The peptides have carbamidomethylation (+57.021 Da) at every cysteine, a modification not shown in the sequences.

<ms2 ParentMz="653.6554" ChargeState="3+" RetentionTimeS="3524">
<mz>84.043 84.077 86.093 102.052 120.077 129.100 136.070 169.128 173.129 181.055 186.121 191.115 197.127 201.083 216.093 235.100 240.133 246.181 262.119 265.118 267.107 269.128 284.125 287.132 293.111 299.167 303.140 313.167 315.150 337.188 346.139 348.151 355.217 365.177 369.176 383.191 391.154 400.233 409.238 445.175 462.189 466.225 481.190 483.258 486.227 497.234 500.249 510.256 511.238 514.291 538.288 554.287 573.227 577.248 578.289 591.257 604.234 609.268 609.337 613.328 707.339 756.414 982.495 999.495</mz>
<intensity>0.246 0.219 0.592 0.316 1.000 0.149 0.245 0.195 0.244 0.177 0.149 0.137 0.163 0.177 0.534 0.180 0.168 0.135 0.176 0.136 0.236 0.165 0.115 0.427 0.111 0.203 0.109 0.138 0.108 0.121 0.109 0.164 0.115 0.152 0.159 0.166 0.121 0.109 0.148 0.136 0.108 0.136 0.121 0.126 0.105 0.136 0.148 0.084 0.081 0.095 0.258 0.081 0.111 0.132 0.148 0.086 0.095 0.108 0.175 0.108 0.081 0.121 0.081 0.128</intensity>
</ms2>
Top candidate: SQALNVEAFENFAEYVK (90%)
Modified residues: none; Error: +1.1 ppm; Matched intensity: 18%; Backbone bonds with an ion: 6 of 16; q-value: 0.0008; Protein's organism: Helicobacter pylori; Observed mass: 1957.944 Da; Order not fixed by the main ion series: S1-A3, L4-V6, E7-F9, E10-A13, V16-K17
Annotation:
84.043 → immonium E-H2O
246.181 → y2
269.128 → b3-H2O
287.132 → b3
383.191 → b4-NH3
409.238 → y3
497.234 → b5-NH3
500.249 → y8²⁺
538.288 → y4
613.328 → b6
999.495 → y8

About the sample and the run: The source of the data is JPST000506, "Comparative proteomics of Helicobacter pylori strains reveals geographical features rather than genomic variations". The sample: organism: Helicobacter pylori. The protease used was trypsin.